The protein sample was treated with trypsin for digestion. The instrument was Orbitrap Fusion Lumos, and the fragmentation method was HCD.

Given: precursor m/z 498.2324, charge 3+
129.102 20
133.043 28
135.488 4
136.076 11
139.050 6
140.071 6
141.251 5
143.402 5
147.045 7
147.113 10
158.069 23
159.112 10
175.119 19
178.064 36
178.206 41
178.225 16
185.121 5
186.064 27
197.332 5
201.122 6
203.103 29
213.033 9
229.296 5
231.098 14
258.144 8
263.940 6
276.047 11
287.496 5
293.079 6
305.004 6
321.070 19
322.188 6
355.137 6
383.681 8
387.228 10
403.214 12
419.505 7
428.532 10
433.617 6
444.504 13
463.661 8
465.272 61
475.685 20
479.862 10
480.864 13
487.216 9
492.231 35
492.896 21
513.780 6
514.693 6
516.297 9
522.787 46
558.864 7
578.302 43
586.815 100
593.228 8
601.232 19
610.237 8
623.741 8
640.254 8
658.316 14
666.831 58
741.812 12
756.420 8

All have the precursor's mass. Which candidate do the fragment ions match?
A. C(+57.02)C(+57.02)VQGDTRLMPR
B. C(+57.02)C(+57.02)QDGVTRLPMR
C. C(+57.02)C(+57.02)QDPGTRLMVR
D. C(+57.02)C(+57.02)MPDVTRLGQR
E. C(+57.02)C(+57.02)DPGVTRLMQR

Candidate B: C(+57.02)C(+57.02)QDGVTRLPMR.

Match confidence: 0.99
Explained peaks:
- 133.04: a(1)
- 175.12: y(1)
- 201.12: internal VT
- 258.14: internal GVT
- 321.07: b(2)
- 387.23: y(6)++
- 403.21: y(3)
- 465.27: y(8)++
- 492.23: p-H2O+++
- 513.78: y(9)-H2O++
- 516.30: y(4)
- 522.79: y(9)++
- 578.30: y(10)-NH3++
- 586.82: y(10)++
- 658.32: y(11)-NH3++
- 666.83: y(11)++
- 756.42: y(6)-NH3